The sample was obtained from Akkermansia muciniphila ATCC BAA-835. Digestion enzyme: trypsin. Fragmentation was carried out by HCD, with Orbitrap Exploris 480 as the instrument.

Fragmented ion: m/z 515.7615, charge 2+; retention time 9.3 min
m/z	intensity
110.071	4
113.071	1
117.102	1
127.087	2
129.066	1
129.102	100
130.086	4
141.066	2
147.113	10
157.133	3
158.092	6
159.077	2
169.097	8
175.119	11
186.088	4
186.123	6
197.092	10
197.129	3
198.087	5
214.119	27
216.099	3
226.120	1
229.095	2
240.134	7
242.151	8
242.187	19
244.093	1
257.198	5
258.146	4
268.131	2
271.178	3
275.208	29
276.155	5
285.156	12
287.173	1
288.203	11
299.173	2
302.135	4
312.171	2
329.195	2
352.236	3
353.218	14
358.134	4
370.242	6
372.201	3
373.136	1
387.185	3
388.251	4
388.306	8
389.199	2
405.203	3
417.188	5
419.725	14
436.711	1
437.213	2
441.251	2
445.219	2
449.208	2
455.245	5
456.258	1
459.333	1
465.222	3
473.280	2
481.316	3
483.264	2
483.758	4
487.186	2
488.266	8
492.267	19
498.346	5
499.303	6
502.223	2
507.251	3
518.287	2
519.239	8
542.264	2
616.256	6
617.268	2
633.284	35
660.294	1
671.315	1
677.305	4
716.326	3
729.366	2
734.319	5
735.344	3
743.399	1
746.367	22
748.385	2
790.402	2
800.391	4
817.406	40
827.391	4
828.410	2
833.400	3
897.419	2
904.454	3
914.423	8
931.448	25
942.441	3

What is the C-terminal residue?
Lysine, symbol K.

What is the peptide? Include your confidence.
VNALNNEEK
Conf.: almost certain
Competing matches: none in contention

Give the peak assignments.
129.102: y1-H2O, 130.086: y1-NH3, 147.113: y1, 186.123: a2, 197.092: b2-NH3, 214.119: b2, 258.146: y2-H2O, 268.131: b3-NH3, 276.155: y2, 285.156: b3, 299.173: internal-NAL, 358.134: internal-NNE, 373.136: internal-NEE, 387.185: y3-H2O, 507.251: prec-NH3^2, 519.239: y4, 616.256: y5-NH3, 633.284: y5, 746.367: y6, 817.406: y7, 914.423: y8-NH3, 931.448: y8

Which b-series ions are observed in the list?
b2 and b3.